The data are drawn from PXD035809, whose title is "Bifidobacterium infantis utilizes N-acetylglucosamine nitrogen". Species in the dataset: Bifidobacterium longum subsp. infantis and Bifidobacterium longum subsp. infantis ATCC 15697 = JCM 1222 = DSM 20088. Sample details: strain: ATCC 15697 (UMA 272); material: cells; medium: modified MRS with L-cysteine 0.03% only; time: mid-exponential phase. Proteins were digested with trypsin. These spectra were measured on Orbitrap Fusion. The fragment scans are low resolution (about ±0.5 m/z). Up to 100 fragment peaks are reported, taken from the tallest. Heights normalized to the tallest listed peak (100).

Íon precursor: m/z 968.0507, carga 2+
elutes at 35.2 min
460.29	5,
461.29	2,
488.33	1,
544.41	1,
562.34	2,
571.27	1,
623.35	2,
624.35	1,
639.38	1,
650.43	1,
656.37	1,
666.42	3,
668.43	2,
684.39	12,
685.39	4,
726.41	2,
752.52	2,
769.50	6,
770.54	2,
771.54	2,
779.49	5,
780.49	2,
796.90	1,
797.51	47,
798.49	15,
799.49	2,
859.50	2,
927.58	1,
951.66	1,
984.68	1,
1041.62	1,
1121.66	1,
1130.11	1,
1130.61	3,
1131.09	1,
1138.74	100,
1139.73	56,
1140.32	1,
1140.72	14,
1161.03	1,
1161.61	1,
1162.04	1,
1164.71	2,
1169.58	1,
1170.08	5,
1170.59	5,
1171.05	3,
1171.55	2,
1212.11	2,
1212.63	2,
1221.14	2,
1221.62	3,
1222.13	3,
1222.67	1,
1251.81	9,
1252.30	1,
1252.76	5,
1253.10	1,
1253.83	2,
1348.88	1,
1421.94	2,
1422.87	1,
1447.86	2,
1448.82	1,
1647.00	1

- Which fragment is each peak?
  771.54 → y8
1138.74 → y13
1251.81 → y14 +L
1421.94 → y16 +GL
684.39 → b7
797.51 → b8 +L
1447.86 → b16
666.42 → b7-H2O
779.49 → b8-H2O
769.50 → a8
685.39 → b7 isotope
798.49 → b8 isotope
1139.73 → y13 isotope
1422.87 → y16 isotope
1448.82 → b16 isotope

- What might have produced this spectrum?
  AAIEEGLLPGGGVALVQAAAK
ID confidence: 99%
Runners-up: none

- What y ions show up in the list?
  y8, y13, y14 and y16.